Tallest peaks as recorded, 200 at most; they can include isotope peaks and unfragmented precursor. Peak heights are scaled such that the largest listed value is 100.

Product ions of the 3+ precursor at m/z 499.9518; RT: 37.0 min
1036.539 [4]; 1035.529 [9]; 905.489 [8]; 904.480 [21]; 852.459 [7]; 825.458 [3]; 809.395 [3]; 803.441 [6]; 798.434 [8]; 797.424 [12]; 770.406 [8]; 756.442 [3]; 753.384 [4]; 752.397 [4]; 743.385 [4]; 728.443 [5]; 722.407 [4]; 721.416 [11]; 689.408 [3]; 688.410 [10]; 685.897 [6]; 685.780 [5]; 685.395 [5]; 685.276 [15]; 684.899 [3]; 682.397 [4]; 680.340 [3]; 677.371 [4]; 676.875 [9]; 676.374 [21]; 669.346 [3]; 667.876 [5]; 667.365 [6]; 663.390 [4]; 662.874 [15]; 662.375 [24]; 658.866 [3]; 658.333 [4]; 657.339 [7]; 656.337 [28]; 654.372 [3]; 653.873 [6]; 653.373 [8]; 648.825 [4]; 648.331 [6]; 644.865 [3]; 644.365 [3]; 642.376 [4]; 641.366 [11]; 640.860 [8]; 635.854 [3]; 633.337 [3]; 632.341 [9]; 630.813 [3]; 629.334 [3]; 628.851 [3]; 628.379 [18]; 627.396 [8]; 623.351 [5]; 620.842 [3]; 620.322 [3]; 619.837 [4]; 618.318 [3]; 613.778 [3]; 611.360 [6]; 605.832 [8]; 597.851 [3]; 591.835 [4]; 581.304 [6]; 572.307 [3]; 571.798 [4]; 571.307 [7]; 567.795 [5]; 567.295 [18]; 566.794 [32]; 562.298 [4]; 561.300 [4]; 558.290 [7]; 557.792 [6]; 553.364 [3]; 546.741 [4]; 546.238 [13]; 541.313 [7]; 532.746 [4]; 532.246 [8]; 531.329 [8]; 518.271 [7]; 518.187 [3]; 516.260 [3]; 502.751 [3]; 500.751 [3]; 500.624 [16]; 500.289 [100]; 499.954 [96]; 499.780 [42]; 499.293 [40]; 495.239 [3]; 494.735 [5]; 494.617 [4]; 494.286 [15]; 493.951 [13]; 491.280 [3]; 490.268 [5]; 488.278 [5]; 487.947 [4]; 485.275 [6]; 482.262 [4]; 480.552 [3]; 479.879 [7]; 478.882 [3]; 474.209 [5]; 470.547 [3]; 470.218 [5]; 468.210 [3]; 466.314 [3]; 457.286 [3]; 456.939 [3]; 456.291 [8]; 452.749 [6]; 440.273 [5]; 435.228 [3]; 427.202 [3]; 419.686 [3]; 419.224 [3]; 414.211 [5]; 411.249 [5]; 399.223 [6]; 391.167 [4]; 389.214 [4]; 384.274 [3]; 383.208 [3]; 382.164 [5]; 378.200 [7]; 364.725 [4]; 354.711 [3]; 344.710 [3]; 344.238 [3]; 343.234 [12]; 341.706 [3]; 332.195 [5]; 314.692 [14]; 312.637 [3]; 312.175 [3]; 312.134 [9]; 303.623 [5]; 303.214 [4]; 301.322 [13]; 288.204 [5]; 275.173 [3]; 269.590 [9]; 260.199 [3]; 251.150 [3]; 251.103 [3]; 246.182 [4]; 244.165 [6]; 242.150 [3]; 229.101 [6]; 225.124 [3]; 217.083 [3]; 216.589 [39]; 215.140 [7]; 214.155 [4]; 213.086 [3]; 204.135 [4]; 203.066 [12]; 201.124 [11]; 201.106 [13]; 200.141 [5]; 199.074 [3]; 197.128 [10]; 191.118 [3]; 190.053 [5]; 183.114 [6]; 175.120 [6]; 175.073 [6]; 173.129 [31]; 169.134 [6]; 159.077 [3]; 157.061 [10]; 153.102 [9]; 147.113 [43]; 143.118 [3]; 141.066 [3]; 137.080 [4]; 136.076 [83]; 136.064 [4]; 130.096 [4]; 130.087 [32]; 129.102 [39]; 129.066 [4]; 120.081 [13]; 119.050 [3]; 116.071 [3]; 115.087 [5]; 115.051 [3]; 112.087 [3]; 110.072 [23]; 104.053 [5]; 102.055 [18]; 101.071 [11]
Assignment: ELRIEETNRPLK - 0.99
Chemical formula: C64H112N20O21
Matched intensity: 30%
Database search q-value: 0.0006
From protein: Traf2 and NCK-interacting protein kinase (Tnik, P83510)
Position in protein: 776-787
Protein's organism: Mus musculus
Precursor neutral mass: 1496.834 Da
Fragment ions:
* 102.055 = a1
* 112.087 = imm. R-NH3
* 129.102 = y1-H2O
* 130.087 = y1-NH3
* 147.113 = y1
* 191.118 = b3-H2O(2+)
* 215.140 = a2
* 225.124 = b2-H2O
* 260.199 = y2
* 364.725 = y6(2+)
* 456.939 = y11(3+)
* 493.951 = parent-H2O(3+)
* 494.286 = parent-H2O(3+) M+1
* 494.617 = parent-H2O(3+) M+2
* 499.954 = parent(3+)
* 500.289 = parent(3+) M+1
* 500.624 = parent(3+) M+2
* 562.298 = b9-H2O(2+)
* 571.307 = b9(2+)
* 619.837 = b10(2+)
* 623.351 = b5-H2O
* 627.396 = y5
* 641.366 = b5
* 642.376 = b5 M+1
* 667.365 = b11-H2O(2+)
* 676.374 = b11(2+)
* 676.875 = b11(2+) M+1
* 677.371 = b11(2+) M+2
* 684.899 = y11(2+)
* 685.395 = y11(2+) M+1
* 685.897 = y11(2+) M+2
* 728.443 = y6
* 752.397 = b6-H2O
* 753.384 = b6-NH3
* 770.406 = b6

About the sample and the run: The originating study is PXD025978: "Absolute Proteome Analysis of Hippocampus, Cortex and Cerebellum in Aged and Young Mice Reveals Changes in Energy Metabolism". Organism(s): Mus musculus. Sample details: strain: C57BL/10J; extract: SDS lysate, MED FASP LysC and trypsin digest. Protease for the digest: trypsin. MS/MS on Q Exactive HF, fragmentation by HCD.